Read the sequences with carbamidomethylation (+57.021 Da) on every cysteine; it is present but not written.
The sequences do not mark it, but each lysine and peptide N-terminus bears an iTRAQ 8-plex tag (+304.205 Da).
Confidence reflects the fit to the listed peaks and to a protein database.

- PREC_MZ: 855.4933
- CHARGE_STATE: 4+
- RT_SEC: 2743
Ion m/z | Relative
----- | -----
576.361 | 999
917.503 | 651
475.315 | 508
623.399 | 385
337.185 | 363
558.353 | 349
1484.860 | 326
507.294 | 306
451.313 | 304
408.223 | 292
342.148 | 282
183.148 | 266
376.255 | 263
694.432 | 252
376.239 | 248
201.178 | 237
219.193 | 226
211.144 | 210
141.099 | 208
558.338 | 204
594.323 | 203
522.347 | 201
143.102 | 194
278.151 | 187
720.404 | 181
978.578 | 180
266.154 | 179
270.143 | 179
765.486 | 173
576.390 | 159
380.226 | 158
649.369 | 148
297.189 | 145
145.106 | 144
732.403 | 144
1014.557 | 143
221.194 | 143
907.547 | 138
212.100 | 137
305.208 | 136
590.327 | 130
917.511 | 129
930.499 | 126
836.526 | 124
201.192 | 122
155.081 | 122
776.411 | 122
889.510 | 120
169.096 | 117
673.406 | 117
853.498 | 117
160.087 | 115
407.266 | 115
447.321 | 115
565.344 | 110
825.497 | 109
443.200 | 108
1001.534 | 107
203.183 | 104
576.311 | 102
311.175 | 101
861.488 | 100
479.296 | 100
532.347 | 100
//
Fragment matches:
155.081	internal PG
169.096	internal PA
183.148	internal PL-CO
211.144	internal PL
212.100	internal PGG
270.143	internal TPA
305.208	whole tag
337.185	internal PPAA
342.148	internal PPM(ox)
376.255	b1
408.223	internal PPAAA
447.321	a2
451.313	y1
475.315	b2
522.347	y2
558.353	b3-H2O
576.361	b3
623.399	y3
673.406	b4
694.432	y4
765.486	y5
836.526	y6
853.498	b6-CH4SO
889.510	a6
907.547	y7
917.503	b6
978.578	y8
1014.557	b7
1484.860	y14
Peptide: AVTPPM(ox)PLLTPATPGGLPPAAAVAAAAATAK
Confidence: very high, 98%
Modifications: oxidation on M6; Molecular formula: C141[13C]14H260N38[15N]2O43S; Mass error: -2.3 ppm; Matched intensity: 59%; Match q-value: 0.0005; Protein match: Poly(U)-binding-splicing factor PUF60 (Puf60, Q3UEB3); Residues: 307-337; Species: Mus musculus; Precursor neutral mass: 3417.944 Da; Order taken from the database: P5-M6, L8-L17, P18-V23

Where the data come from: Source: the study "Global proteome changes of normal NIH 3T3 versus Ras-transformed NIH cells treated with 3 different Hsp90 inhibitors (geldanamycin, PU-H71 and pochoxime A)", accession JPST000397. The sample was taken from Mus musculus. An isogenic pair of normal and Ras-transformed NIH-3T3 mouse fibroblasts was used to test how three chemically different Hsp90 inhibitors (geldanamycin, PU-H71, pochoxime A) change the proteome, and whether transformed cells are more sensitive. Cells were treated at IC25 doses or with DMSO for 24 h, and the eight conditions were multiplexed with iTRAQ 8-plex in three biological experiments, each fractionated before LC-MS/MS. Sample details: material: cultured fibroblast cells; time: 24 h treatment; medium: DMEM with 10% fetal bovine serum; mixed in run: normal NIH-3T3 and Ras-transformed NIH-3T3 cells treated with vehicle (DMSO), geldanamycin, PU-H71 or pochoxime A. Proteolytic enzyme: trypsin. The mass spectrometer used for acquisition was TripleTOF 5600.